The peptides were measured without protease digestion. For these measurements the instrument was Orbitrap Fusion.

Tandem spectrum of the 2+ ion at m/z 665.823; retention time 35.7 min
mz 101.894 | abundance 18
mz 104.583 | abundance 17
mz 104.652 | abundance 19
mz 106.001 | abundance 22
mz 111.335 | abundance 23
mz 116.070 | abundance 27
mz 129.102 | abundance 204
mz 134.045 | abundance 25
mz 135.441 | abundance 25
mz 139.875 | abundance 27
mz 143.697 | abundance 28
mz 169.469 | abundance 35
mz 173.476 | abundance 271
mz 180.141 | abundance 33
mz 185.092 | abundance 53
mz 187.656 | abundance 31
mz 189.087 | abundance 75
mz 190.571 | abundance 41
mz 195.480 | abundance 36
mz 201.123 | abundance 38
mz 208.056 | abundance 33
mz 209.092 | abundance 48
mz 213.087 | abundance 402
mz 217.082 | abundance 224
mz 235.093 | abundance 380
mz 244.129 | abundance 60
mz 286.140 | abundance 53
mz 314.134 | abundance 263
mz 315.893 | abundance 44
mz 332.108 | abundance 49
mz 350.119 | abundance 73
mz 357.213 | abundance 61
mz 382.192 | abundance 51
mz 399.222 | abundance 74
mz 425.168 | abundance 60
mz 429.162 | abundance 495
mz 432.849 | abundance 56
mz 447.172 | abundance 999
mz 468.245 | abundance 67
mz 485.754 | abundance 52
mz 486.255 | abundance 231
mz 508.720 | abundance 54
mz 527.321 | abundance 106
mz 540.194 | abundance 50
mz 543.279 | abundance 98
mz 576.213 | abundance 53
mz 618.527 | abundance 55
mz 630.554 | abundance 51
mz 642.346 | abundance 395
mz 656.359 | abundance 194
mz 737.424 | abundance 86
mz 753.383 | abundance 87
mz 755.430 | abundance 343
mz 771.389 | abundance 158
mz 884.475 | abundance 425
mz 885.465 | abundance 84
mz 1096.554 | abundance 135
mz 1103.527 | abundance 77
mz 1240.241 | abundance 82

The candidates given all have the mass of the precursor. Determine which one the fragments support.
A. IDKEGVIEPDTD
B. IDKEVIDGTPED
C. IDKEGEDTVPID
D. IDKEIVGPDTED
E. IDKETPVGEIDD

It is A, IDKEGVIEPDTD. Per candidate, the matched b and y ions number 12 for A, 3 for B, 4 for C, 5 for D and 3 for E.

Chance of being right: 0.99
Peak assignments: 134.045 (y1), 235.093 (y2), 350.119 (y3), 447.172 (y4), 576.213 (y5), 357.213 (b3), 486.255 (b4), 543.279 (b5), 642.346 (b6), 755.430 (b7), 884.475 (b8), 1096.554 (b10), 217.082 (y2-H2O), 332.108 (y3-H2O), 429.162 (y4-H2O), 468.245 (b4-H2O), 737.424 (b7-H2O), 201.123 (a2), 185.092 (int. PD-CO), 213.087 (int. PD), 244.129 (int. DK), 286.140 (int. EGV), 314.134 (int. PDT), 399.222 (int. EGVI)